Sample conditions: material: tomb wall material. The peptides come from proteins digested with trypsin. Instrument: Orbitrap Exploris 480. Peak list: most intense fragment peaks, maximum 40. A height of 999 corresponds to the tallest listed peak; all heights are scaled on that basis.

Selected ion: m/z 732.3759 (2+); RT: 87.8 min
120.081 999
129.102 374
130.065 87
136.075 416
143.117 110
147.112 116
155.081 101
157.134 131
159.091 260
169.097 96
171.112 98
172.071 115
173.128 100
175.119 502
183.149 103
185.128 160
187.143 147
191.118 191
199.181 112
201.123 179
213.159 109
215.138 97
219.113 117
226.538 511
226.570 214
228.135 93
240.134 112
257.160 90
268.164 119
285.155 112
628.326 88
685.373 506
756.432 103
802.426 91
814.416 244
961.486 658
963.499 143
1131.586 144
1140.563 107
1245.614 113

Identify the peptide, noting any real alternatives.
FANGLFEPIWNR
P(correct): 99%
Also possible: none

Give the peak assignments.
120.081 → imm F
143.117 → internal GL-28
159.091 → imm W
171.112 → internal GL
172.071 → internal NG
175.119 → y1
191.118 → a2
219.113 → b2
285.155 → internal NGL
685.373 → y5
814.416 → y6
961.486 → y7
1131.586 → y9
1245.614 → y10